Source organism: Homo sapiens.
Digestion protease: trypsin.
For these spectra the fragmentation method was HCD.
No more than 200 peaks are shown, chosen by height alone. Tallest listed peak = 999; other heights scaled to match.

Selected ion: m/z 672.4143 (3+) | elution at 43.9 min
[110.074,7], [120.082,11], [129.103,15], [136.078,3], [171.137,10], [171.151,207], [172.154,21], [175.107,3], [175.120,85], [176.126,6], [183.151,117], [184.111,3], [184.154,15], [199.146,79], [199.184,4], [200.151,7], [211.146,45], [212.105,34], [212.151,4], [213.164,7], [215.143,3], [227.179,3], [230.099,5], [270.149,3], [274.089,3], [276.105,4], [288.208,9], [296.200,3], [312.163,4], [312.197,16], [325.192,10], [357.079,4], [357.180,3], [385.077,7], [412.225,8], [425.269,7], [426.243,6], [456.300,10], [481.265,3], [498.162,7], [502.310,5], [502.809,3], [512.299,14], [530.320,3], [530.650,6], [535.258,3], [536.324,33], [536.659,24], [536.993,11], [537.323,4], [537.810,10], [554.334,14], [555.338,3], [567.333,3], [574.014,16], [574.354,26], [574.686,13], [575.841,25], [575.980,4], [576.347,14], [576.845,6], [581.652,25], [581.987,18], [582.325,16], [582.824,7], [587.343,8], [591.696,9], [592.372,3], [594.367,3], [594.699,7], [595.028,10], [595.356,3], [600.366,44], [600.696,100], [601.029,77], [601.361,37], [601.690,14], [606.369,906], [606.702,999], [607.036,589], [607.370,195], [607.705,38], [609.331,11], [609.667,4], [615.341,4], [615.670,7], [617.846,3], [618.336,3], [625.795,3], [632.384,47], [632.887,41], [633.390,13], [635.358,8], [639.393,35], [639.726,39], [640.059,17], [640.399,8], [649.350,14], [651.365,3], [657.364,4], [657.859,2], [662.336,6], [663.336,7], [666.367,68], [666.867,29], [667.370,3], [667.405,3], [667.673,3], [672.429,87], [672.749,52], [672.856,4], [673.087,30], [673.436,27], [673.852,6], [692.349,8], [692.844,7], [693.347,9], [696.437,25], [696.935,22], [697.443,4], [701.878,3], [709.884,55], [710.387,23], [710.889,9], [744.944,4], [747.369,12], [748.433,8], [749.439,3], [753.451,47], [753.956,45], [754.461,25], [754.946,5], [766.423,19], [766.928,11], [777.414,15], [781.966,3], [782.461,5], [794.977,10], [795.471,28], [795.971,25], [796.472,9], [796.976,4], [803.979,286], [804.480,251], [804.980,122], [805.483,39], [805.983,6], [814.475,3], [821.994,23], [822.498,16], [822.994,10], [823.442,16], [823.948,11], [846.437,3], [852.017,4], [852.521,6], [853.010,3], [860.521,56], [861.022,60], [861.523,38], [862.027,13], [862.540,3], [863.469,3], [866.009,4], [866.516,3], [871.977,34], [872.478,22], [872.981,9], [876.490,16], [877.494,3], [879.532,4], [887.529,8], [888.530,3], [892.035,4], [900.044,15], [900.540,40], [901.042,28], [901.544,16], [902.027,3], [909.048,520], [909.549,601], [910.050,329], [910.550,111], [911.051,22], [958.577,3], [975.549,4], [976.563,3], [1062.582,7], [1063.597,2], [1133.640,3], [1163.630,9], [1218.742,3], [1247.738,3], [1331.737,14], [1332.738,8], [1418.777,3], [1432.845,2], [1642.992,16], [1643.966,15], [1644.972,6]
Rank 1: VVPITNKLFVRLSSTGKR (fairly confident, 90%)
Mods: none
Elemental formula: C91H159N27O24
Error: +7.9 ppm
Cleavages seen: 12 of 17
Protein match: BTB/POZ domain-containing protein KCTD3 (KCTD3, Q9Y597)
Taxon: Homo sapiens
Measured neutral mass: 2014.221 Da
Fragment annotation: y1 (175.120); y6 (635.358); y7 (748.433); y9(2+) (502.310); y10(2+) (575.841); y11(2+) (632.384); y12(2+) (696.437); y13(2+) (753.451); y14(2+) (803.979); y15(2+) (860.521); y15(3+) (574.014); y16(2+) (909.048); y17(2+) (958.577); y17(3+) (639.393); b2 (199.146); b3 (296.200); y10-NH3(2+) (567.333); y13-NH3(2+) (744.944); y14-H2O(2+) (794.977); y14-NH3(2+) (795.471); y16-H2O(2+) (900.044); y16-NH3(2+) (900.540); b6-H2O (606.369); a2 (171.151); int PI-CO (183.151); int PI (211.146); int PITNK (554.334); imm F (120.082); a2 13C (172.154); y1 13C (176.126); int PI-CO 13C (184.154); b2 13C (200.151); int PI 13C (212.151); y9(2+) 13C (502.809); int PITNK 13C (555.338); y10(2+) 13C (576.347); y10(2+) 13C2 (576.845); b6-H2O 13C (607.370); y11(2+) 13C (632.887); y11(2+) 13C2 (633.390); y17(3+) 13C (639.726); y17(3+) 13C2 (640.059); y17(3+) 13C3 (640.399); y12(2+) 13C (696.935); y12(2+) 13C2 (697.443); y7 13C (749.439); y13(2+) 13C (753.956); y13(2+) 13C2 (754.461); y14-NH3(2+) 13C (795.971); y14-NH3(2+) 13C2 (796.472); y14-NH3(2+) 13C3 (796.976); y14(2+) 13C (804.480); y14(2+) 13C2 (804.980); y14(2+) 13C3 (805.483); y15(2+) 13C (861.022); y15(2+) 13C2 (861.523); y15(2+) 13C3 (862.027); y16-NH3(2+) 13C (901.042); y16-NH3(2+) 13C2 (901.544); y16(2+) 13C (909.549); y16(2+) 13C2 (910.050); y16(2+) 13C3 (910.550)